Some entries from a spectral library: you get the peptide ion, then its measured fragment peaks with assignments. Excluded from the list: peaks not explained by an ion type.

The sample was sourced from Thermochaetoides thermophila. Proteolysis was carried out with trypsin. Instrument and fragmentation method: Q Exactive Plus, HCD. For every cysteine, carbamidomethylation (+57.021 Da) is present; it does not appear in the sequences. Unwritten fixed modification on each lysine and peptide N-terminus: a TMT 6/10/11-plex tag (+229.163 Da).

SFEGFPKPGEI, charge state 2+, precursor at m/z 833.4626
[230.170, 984] whole tag, [317.201, 216] b1, [415.218, 170] y4, [455.317, 214] int. PK, [464.270, 152] b2
[565.317, 115] a3, [593.312, 429] b3, [626.359, 1000] b7(2+), [650.333, 337] b4, [703.397, 129] b9(2+)
[767.918, 502] b10(2+), [769.407, 386] a5, [797.401, 690] b5, [824.463, 174] parent-H2O(2+), [824.961, 194] parent-H2O(2+) iso1
[869.528, 813] y6, [1016.593, 113] y7, [1073.616, 267] y8, [1202.661, 101] y9, [1251.716, 123] b7
[1349.728, 139] y10
Reliability: confident, 99%

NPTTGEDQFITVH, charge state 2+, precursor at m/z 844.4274
[110.071, 314] imm(H), [120.080, 260] imm(F), [156.076, 1000] y1, [230.169, 510] whole tag, [255.145, 248] y2
[344.213, 321] b1, [356.192, 158] y3, [542.311, 199] b3, [643.360, 246] b4, [700.377, 105] b5
[829.425, 272] b6, [944.450, 549] b7, [1072.507, 800] b8, [1191.580, 105] a9, [1219.577, 474] b9
[1332.663, 159] b10, [1415.702, 166] b11-H2O, [1433.712, 108] b11
Reliability: confident, 99%

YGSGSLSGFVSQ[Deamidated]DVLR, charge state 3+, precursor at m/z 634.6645
[120.080, 525] imm(F), [136.075, 354] imm(Y), [175.118, 183] y1, [230.170, 103] whole tag, [387.270, 143] y3
[502.297, 117] y4, [594.306, 120] b4, [631.340, 169] y5, [653.342, 111] a5, [663.328, 227] b5-H2O
[681.339, 616] b5, [718.372, 1000] y6, [794.421, 217] b6, [817.440, 520] y7, [881.454, 135] b7
[938.476, 612] b8, [964.509, 139] y8, [1021.530, 248] y9, [1085.544, 161] b9, [1108.561, 172] y10
Reliability: confident, 99%

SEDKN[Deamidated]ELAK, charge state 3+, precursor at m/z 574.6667
[230.170, 1000] whole tag, [376.275, 600] y1, [447.312, 396] y2, [517.281, 576] b5(2+), [560.396, 189] y3
[561.267, 399] b3, [568.664, 213] parent-H2O(3+), [581.364, 653] y6(2+), [581.803, 348] b6(2+), [638.344, 210] b7(2+)
[673.866, 163] b8(2+), [689.439, 397] y4
Reliability: confident, 99%